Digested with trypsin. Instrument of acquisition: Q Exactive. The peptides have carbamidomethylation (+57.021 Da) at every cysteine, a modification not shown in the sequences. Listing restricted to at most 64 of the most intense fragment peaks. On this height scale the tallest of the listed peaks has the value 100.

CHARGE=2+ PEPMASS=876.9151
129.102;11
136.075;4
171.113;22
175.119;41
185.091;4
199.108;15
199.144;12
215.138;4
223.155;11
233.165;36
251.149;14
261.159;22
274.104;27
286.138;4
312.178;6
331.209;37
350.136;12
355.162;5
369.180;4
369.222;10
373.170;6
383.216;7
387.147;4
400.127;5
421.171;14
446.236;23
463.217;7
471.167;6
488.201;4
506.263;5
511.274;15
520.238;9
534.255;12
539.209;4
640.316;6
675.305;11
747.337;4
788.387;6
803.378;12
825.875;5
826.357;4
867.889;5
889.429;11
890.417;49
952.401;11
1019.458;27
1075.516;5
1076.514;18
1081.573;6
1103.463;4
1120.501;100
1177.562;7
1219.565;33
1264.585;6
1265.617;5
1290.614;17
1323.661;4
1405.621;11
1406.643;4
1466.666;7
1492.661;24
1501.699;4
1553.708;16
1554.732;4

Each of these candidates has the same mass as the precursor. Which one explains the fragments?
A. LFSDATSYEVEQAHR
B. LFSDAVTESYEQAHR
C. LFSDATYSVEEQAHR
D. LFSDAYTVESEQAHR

The answer is B, LFSDAVTESYEQAHR.

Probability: 0.99
Identified fragments: 175.119 y1+, 312.178 y2+, 383.216 y3+, 511.274 y4+, 640.316 y5+, 803.378 y6+, 890.417 y7+, 1019.458 y8+, 1120.501 y9+, 1219.565 y10+, 1290.614 y11+, 1405.621 y12+, 1492.661 y13+, 261.159 b2+, 463.217 b4+, 534.255 b5+, 1103.463 y9-NH3+, 233.165 a2+, 506.263 a5+, 171.113 internal AV, 274.104 internal SDA, 350.136 internal FSD, 421.171 internal YEQ, 136.075 imm. Y
Probably mixed in: TPSSDSTWTLNDDGVR (2+, m/z 875.90): 199.108 b2+, 286.138 b3+, 331.209 y3+, 373.170 b4+, 446.236 y4+, 488.201 b5+, 675.305 y6+, 788.387 y7+, 1075.516 y9+